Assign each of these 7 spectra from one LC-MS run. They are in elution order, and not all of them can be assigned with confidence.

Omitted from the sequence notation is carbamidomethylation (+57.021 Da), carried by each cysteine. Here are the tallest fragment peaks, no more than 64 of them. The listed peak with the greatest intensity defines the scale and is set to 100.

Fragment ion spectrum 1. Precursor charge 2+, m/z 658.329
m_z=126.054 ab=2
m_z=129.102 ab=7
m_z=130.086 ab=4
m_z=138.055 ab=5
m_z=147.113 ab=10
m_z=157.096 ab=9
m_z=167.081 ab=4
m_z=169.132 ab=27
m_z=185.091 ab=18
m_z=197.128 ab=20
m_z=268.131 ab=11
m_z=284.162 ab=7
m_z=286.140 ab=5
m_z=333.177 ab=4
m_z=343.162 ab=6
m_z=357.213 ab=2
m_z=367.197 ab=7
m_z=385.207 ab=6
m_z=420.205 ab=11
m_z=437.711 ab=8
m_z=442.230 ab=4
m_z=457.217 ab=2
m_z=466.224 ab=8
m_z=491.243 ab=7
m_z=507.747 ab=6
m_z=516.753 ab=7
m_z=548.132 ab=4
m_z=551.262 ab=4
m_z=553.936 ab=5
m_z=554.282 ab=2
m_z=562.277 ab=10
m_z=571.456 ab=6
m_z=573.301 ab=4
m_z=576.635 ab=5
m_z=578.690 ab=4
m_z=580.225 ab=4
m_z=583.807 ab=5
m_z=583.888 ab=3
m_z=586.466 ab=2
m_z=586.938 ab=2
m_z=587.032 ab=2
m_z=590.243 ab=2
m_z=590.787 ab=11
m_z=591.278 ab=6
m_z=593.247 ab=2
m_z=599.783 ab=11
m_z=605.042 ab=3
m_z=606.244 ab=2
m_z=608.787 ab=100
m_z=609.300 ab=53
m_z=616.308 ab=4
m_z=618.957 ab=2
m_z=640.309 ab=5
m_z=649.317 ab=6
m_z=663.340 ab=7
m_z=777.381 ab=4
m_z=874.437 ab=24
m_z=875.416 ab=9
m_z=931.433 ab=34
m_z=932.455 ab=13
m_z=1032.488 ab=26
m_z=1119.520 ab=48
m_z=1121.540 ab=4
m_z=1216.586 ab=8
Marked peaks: 147.113 -> y1 +K, 333.177 -> y3 +GE, 420.205 -> y4 +S, 491.243 -> y5 +A, 562.277 -> y6 +A, 663.340 -> y7 +T, 777.381 -> y8 +N, 874.437 -> y9 +P, 437.711 -> y9(2+), 931.433 -> y10 +G, 466.224 -> y10(2+), 1032.488 -> y11 +T, 516.753 -> y11(2+), 1119.520 -> y12 +S, 1216.586 -> y13 +P, 608.787 -> y13(2+), 197.128 -> b2 +VP, 284.162 -> b3 +S, 385.207 -> b4 +T, 442.230 -> b5 +G, 129.102 -> y1-H2O, 130.086 -> y1-NH3, 457.217 -> y10-H2O(2+), 507.747 -> y11-H2O(2+), 551.262 -> y12-H2O(2+), 599.783 -> y13-H2O(2+), 367.197 -> b4-H2O, 169.132 -> a2, 357.213 -> a4, 649.317 -> precursor-H2O(2+), 157.096 -> int. PS-CO, 167.081 -> int. PS-H2O, 185.091 -> int. PS, 268.131 -> int. PST-H2O, 286.140 -> int. PST, 343.162 -> int. PSTG
Candidate sequences:
* VPSTGPNTAASGEK | 0.99
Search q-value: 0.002
Protein: Bacillopeptidase F (bpr, P16397)
Residues: 662-675
Species: Bacillus subtilis
Specificity: one end was not made by the enzyme
Order taken from the database: G12-E13

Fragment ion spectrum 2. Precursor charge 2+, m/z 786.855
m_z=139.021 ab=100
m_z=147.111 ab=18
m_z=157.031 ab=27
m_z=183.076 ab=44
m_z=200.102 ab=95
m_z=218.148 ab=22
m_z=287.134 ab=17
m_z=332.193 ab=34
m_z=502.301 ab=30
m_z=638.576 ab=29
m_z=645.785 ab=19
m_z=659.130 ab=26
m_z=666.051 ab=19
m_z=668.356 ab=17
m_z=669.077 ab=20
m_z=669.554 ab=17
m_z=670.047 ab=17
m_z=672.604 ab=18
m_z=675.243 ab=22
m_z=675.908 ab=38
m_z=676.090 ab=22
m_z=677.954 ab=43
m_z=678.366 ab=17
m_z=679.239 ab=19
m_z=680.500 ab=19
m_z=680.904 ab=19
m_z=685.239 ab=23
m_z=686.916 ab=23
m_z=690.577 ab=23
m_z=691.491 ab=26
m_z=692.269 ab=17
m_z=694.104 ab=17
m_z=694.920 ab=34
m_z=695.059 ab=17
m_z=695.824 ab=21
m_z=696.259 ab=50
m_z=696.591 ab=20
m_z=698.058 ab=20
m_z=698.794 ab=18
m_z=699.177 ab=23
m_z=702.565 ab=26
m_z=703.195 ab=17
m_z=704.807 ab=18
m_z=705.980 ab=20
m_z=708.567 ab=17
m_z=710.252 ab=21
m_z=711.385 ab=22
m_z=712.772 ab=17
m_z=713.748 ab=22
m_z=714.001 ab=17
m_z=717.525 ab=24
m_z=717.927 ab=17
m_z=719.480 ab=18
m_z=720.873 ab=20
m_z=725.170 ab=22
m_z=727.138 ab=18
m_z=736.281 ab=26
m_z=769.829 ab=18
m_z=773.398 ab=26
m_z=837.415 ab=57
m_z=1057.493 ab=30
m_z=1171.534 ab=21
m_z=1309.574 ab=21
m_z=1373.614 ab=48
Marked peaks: 147.111 -> y1 +K, 218.148 -> y2 +A, 332.193 -> y3 +N, 502.301 -> y5 +GL, 837.415 -> y8 +SM(+15.99)T, 1057.493 -> y10 +GY, 1171.534 -> y11 +N, 1373.614 -> y13 +SD, 200.102 -> b2 +AQ, 287.134 -> b3 +S, 736.281 -> b7, 183.076 -> b2-NH3
Candidate sequences:
* AQSDNGYSM(+15.99)TGLNAK | 0.99
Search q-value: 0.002
Protein: Cell wall-associated protease (wprA, P54423)
Residues: 507-521
Species: Bacillus subtilis
Specificity: one end was not made by the enzyme
Order taken from the database: A1-Q2, G6-Y7, S8-T10, G11-L12

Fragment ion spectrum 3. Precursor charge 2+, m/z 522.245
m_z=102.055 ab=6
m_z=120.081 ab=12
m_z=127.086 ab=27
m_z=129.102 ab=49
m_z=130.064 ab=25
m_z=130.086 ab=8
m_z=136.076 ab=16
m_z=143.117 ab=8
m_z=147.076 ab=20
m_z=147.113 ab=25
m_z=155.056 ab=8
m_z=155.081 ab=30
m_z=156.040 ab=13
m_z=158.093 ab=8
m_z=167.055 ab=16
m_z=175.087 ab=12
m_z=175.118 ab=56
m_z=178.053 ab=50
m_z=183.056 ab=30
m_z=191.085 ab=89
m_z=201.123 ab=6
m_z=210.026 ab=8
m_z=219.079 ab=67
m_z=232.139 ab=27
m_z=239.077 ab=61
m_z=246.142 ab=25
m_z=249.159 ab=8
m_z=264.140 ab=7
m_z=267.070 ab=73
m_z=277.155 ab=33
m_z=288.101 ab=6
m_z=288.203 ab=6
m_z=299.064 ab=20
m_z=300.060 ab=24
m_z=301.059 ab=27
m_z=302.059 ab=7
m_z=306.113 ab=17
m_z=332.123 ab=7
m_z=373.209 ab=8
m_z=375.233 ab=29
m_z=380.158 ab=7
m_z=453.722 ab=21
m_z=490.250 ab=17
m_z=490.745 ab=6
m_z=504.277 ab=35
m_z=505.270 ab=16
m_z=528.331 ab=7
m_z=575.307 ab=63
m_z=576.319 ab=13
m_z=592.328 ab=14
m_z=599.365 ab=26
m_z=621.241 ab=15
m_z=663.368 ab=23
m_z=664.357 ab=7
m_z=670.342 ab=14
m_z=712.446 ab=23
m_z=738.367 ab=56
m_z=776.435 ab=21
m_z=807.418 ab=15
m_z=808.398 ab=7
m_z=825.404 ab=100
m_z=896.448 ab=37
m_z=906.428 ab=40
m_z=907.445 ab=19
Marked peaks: 175.118 -> y1 +R, 288.203 -> y2 +L, 375.233 -> y3 +S, 504.277 -> y4 +E, 575.307 -> y5 +A, 738.367 -> y6 +Y, 825.404 -> y7 +S, 896.448 -> y8 +A, 219.079 -> b2 +M(+15.99)A, 306.113 -> b3 +S, 158.093 -> y1-NH3, 808.398 -> y7-NH3, 155.081 -> b2-CH4SO, 288.101 -> b3-H2O, 191.085 -> a2, 102.055 -> imm E, 136.076 -> imm Y
Candidate sequences:
* M(+15.99)ASYAESLR | 0.99
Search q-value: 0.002
Protein: Putative aldehyde dehydrogenase DhaS (dhaS, O34660)
Residues: 320-328
Species: Bacillus subtilis
Specificity: one end was not made by the enzyme
Order taken from the database: none

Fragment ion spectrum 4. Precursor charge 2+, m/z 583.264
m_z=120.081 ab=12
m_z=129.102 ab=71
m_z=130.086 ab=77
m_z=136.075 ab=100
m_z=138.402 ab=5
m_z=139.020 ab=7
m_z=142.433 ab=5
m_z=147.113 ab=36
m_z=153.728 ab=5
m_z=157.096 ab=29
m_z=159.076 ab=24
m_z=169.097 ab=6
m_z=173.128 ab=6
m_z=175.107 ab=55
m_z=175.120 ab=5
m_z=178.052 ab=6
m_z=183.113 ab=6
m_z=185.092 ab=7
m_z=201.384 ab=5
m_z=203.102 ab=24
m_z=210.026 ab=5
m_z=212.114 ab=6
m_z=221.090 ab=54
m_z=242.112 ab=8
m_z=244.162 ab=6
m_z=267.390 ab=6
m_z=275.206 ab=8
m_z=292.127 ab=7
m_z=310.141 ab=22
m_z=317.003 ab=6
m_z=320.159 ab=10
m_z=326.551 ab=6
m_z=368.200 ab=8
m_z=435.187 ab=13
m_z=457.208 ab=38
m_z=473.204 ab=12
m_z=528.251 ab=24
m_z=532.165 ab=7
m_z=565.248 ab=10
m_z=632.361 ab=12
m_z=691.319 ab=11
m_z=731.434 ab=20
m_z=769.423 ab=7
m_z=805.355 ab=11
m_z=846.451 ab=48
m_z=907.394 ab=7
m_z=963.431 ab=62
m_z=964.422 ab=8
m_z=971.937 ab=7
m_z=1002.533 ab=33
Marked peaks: 147.113 -> y1 +K, 310.141 -> y2 +M(+31.99), 457.208 -> y3 +F, 528.251 -> y4 +A, 691.319 -> y5 +Y, 805.355 -> y6 +N, 963.431 -> y8 +GT, 203.102 -> b2 +TT, 129.102 -> y1-H2O, 130.086 -> y1-NH3, 473.204 -> y8-H2O(2+), 185.092 -> b2-H2O, 242.112 -> b3-H2O, 175.107 -> a2, 159.076 -> int. TG, 120.081 -> imm F, 136.075 -> imm Y
Candidate sequences:
* TTGTNYAFM(+31.99)K | 0.90
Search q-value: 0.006
Protein: tRNA nuclease WapA (wapA, Q07833)
Residues: 356-365
Species: Bacillus subtilis
Order taken from the database: G3-T4

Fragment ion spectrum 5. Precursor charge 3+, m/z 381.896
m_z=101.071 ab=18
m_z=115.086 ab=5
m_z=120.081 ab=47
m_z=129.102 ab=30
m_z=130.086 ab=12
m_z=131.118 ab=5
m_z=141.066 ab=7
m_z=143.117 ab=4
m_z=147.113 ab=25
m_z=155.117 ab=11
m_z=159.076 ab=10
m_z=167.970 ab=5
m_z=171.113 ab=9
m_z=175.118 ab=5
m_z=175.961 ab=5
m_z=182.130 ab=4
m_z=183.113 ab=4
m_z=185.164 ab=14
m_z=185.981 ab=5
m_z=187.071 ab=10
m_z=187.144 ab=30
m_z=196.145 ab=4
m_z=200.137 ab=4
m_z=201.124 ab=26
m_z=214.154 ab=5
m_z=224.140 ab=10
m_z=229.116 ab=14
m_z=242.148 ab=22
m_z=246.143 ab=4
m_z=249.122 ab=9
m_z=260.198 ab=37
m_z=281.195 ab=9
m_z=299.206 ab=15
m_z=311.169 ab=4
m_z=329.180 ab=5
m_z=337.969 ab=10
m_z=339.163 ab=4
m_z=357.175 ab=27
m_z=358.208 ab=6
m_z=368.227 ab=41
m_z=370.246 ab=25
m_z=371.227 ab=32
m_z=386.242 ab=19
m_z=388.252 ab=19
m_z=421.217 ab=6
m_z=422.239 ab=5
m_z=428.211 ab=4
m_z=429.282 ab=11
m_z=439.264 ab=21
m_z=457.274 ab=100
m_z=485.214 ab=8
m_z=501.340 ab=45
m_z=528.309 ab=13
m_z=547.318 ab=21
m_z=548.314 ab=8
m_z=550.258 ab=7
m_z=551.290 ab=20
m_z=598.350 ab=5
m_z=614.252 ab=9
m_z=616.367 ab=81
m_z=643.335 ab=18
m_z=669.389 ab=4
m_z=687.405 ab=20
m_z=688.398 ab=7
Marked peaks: 147.113 -> y1 +K, 260.198 -> y2 +L, 388.252 -> y3 +Q, 501.340 -> y4 +L, 616.367 -> y5 +D, 687.405 -> y6 +A, 200.137 -> b2 +KA, 299.206 -> b3 +V, 386.242 -> b4 +S, 457.274 -> b5 +A, 528.309 -> b6 +A, 643.335 -> b7 +D, 129.102 -> y1-H2O, 130.086 -> y1-NH3, 370.246 -> y3-H2O, 371.227 -> y3-NH3, 598.350 -> y5-H2O, 669.389 -> y6-H2O, 182.130 -> b2-H2O, 183.113 -> b2-NH3, 281.195 -> b3-H2O, 368.227 -> b4-H2O, 439.264 -> b5-H2O, 429.282 -> a5, 141.066 -> int. SA-H2O, 143.117 -> int. AV-CO, 159.076 -> int. SA, 171.113 -> int. AV, 187.071 -> int. AD, 201.124 -> int. DL-CO, 214.154 -> int. LQ-CO, 229.116 -> int. DL, 242.148 -> int. LQ, 329.180 -> int. AVSA, 357.175 -> int. DLQ, 428.211 -> int. ADLQ, 101.071 -> imm Q
Candidate sequences:
* KAVSAADLQLK | 0.50
* KAVSAADIQLK | 0.50
I/L variants: identical fragment masses.

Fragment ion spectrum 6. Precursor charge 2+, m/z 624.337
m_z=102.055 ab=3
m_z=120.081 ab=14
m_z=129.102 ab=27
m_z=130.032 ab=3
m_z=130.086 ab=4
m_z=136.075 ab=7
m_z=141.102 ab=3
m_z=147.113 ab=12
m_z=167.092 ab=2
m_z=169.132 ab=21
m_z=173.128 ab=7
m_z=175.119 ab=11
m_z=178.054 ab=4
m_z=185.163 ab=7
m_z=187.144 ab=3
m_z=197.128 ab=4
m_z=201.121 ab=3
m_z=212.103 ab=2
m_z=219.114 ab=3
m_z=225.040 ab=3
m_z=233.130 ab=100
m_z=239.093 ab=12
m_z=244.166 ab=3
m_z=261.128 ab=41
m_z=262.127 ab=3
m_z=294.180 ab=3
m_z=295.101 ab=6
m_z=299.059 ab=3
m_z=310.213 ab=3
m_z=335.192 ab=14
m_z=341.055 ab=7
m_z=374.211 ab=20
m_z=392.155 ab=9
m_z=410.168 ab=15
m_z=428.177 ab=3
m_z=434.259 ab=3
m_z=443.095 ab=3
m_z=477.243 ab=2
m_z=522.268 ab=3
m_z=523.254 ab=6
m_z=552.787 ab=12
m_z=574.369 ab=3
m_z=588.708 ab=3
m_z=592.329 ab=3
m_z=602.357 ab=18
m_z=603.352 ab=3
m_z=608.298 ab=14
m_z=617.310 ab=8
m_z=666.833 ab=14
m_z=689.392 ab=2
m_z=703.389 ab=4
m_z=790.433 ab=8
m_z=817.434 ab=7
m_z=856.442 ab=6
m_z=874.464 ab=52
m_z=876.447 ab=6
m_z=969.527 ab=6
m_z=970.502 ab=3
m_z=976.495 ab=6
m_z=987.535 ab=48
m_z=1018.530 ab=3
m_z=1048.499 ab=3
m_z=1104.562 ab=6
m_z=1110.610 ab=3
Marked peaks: 147.113 -> y1 +K, 335.192 -> y3 +ST, 434.259 -> y4 +V, 602.357 -> y6 +PA, 703.389 -> y7 +T, 817.434 -> y8 +N, 874.464 -> y9 +G, 987.535 -> y10 +I, 261.128 -> b2 +M(+15.99)I, 374.211 -> b3 +I, 129.102 -> y1-H2O, 130.086 -> y1-NH3, 856.442 -> y9-H2O, 969.527 -> y10-H2O, 970.502 -> y10-NH3, 197.128 -> b2-CH4SO, 310.213 -> b3-CH4SO, 233.130 -> a2
Candidate sequences:
* M(+15.99)IIGNTPAVSTK | 0.99
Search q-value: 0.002
Protein: N-acetylmuramoyl-L-alanine amidase LytC (lytC, Q02114)
Residues: 297-308
Species: Bacillus subtilis
Specificity: one end was not made by the enzyme
Order taken from the database: M1-I2, P7-A8, S10-T11

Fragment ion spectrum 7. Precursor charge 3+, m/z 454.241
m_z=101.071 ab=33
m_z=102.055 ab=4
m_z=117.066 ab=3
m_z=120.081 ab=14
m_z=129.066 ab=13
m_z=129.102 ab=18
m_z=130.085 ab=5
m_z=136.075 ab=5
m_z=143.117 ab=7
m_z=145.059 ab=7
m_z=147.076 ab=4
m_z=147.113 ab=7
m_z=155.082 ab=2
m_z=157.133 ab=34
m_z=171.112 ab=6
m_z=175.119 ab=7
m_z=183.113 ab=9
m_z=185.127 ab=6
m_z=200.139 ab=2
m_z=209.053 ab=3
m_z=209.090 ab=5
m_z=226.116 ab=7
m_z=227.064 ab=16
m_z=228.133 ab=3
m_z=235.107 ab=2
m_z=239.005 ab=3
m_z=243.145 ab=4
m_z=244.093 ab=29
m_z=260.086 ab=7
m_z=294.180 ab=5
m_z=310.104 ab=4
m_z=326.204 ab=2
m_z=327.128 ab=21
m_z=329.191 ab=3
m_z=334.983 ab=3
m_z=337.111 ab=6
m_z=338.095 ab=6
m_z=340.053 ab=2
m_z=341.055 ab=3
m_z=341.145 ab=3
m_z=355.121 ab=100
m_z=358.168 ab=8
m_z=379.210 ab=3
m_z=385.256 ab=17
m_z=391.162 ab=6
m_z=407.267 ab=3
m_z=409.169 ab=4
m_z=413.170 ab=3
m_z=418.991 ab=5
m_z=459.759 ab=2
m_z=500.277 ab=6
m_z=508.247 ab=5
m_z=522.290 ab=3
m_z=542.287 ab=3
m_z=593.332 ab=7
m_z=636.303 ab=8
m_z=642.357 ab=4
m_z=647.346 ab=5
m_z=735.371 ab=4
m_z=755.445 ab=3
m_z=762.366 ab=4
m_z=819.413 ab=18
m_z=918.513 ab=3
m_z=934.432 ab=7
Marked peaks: 147.113 -> y1 +K, 294.180 -> y2 +F, 407.267 -> y3 +I, 522.290 -> y4 +D, 593.332 -> y5 +A, 819.413 -> y7 +PE, 185.127 -> b2 +AI, 542.287 -> b5 +NKD, 129.102 -> y1-H2O, 130.085 -> y1-NH3, 157.133 -> a2, 102.055 -> imm E, 120.081 -> imm F
Candidate sequences:
* AINKDPEADIFK | 0.95
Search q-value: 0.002
Protein: Electron transfer flavoprotein subunit alpha (etfA, P94551)
Residues: 286-297
Species: Bacillus subtilis
Specificity: one end was not made by the enzyme
Order taken from the database: A1-I2, N3-D5, P6-E7

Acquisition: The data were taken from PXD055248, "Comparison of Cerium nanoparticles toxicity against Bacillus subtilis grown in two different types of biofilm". Taxonomy: Bacillus subtilis. Experimental condition: strain: NCIB3610. Digestion was done with trypsin. The measurements were made on Q Exactive.